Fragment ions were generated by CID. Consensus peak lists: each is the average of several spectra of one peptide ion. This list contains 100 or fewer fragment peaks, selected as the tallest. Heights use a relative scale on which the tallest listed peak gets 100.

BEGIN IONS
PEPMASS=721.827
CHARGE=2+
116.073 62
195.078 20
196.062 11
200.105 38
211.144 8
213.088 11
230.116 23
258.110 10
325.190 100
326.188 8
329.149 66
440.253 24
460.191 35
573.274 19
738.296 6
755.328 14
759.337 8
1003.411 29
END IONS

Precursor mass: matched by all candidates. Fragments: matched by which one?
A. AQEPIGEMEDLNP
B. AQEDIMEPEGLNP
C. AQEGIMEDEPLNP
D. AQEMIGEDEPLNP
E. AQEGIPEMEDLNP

Choice D, AQEMIGEDEPLNP. Ion matches (b and y): 4 for A, 5 for B, 7 for C, 9 for D and 4 for E.

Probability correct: 0.99
Annotation:
116.073 → y1+
230.116 → y2+
440.253 → y4+
200.105 → b2+
329.149 → b3+
460.191 → b4+
573.274 → b5+
759.337 → b7+
1003.411 → b9+
213.088 → y2-NH3+
325.190 → y3-H2O+
211.144 → internal PL
258.110 → internal QE
326.188 → y3-H2O+ iso1